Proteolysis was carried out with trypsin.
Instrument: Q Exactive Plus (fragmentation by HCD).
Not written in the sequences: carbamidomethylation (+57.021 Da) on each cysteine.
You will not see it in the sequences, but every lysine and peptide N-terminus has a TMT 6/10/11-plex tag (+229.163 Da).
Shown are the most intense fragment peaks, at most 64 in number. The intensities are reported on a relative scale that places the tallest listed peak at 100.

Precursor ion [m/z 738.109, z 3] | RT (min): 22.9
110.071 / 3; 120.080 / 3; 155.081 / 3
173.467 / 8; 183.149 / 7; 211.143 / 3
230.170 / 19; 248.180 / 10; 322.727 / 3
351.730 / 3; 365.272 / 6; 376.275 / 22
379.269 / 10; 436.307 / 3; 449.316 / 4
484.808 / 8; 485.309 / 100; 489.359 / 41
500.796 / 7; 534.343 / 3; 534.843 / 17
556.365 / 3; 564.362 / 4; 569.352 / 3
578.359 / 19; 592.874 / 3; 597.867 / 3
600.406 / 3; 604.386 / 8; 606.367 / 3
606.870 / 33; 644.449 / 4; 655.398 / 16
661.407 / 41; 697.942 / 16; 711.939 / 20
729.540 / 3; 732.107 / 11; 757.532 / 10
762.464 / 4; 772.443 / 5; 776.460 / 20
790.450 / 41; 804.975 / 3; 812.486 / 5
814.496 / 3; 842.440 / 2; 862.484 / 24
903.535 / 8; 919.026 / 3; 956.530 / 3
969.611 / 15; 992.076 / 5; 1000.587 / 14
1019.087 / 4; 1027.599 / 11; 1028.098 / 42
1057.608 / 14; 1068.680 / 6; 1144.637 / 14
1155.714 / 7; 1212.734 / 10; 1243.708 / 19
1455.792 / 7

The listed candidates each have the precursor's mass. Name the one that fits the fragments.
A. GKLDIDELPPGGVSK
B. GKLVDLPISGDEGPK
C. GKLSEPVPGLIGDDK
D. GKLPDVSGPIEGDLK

Result: D, GKLPDVSGPIEGDLK. Counting the matched b and y ions gives 7 for A, 7 for B, 7 for C and 30 for D.

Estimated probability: 0.99
Annotated peaks: 485.309 = b5^2+, 661.407 = y4, 790.450 = y5, 489.359 = y2, 606.870 = b8^2+, 862.484 = b13^2+, 376.275 = y1, 711.939 = b10^2+, 776.460 = b11^2+, 230.170 = cleaved tag, 578.359 = b7^2+, 1243.708 = y10, 534.843 = b6^2+, 655.398 = b9^2+, 969.611 = b5, 1057.608 = y8, 1144.637 = y9, 1000.587 = y7, 732.107 = prec-H2O^3+, 1212.734 = b8, 379.269 = b3^2+, 757.532 = b3, 903.535 = y6, 604.386 = y3, 1155.714 = b7, 500.796 = y7^2+, 1455.792 = y12, 183.149 = internal-LP-CO, 1068.680 = b6, 772.443 = y5-H2O, 644.449 = b2, 919.026 = b14^2+, 155.081 = internal-GP, 804.975 = b12^2+, 729.540 = a3, 322.727 = b2^2+, 569.352 = b7-H2O^2+, 211.143 = internal-LP, 597.867 = b8-H2O^2+